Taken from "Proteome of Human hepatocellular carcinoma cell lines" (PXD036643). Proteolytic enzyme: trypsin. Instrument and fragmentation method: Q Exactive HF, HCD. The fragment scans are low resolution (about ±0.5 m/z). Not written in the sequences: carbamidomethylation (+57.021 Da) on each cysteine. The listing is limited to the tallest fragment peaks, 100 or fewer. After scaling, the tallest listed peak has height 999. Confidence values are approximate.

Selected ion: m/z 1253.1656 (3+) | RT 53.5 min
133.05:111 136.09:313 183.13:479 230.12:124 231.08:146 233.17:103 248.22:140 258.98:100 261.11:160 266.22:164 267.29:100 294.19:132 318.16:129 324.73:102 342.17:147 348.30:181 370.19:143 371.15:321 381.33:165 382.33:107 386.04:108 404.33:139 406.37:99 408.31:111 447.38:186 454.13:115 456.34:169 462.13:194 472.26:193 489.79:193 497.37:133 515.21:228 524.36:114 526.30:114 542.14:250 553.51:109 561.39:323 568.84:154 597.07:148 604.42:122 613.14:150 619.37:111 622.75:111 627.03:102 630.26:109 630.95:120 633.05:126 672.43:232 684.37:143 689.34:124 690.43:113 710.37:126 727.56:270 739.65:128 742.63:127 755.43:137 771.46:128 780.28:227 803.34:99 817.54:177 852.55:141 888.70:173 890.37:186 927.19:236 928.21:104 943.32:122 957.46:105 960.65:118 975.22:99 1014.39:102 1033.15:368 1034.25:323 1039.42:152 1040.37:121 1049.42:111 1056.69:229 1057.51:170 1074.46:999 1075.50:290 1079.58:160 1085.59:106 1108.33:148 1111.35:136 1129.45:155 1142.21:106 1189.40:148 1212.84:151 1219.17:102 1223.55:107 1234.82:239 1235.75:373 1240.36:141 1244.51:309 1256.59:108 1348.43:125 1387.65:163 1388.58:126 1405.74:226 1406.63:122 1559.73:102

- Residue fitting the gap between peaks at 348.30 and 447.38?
  Here the gap is 99.08, a match for valine (V) with its residue mass of 99.07.

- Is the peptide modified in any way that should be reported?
  No.

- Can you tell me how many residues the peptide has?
  It contains 35 residues.

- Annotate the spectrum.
  136.09 (immonium Y); 248.22 (b3-H2O); 266.22 (b3); 348.30 (y3); 381.33 (b4); 447.38 (y4); 561.39 (y5); 622.75 (b13 2+); 672.43 (y6-NH3); 689.34 (y6); 755.43 (b8); 803.34 (y7); 888.70 (y16 2+); 1014.39 (b11); 1074.46 (y10); 1075.50 (y10 isotope); 1129.45 (b12); 1244.51 (b13); 1387.65 (y13-H2O); 1388.58 (y13-H2O isotope); 1405.74 (y13); 1406.63 (y13 isotope); 1559.73 (y28 2+ or b16)

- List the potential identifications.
  AGHDGDSDGDSDDEEGYFICPITDDPSSNQNVNSK, 0.99

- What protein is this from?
  Eukaryotic elongation factor 2 kinase (EEF2K, O00418), residues 21 to 55.